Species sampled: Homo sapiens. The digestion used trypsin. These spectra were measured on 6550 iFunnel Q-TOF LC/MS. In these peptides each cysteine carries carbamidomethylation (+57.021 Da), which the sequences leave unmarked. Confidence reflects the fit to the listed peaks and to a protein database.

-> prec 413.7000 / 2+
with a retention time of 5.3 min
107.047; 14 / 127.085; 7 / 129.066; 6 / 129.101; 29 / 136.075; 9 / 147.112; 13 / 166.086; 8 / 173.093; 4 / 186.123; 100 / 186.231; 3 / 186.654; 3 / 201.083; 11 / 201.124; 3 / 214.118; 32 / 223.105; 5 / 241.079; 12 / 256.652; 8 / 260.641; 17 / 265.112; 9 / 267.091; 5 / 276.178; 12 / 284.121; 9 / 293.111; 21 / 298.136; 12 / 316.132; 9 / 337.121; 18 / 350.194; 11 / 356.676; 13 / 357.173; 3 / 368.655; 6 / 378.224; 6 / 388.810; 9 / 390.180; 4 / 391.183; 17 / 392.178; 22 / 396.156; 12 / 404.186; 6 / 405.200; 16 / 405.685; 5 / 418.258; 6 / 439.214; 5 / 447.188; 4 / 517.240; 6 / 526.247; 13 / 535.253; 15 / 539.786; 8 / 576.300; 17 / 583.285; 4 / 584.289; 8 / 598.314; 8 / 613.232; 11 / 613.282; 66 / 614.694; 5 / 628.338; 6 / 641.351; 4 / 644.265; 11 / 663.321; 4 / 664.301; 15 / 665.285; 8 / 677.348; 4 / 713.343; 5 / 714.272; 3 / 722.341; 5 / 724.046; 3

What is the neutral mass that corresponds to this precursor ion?
By the relation M = (m/z − 1.00728) × 2, M is 825.385 Da.

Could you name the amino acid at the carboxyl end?
Lysine, K.

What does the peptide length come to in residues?
7 amino acid residues.

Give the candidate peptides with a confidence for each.
NVSSYEK
Reliability: 0.98
Not ruled out: nothing close

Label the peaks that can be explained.
y1+ 147.112; y3+ 439.214; y4+ 526.247; y5+ 613.282; y6++ 356.676; b2+ 214.118; y1-H2O+ 129.101; y5-H2O++ 298.136; b3-NH3+ 284.121; a2+ 186.123; immonium Y 136.075

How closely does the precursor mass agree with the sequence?
The error is -1.7 ppm, given a calculated m/z of 413.7007.

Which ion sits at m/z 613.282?
You are looking at y5+ at m/z 613.282, which corresponds to the last 5 residues (SSYEK), charge 1+.

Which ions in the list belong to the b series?
b2.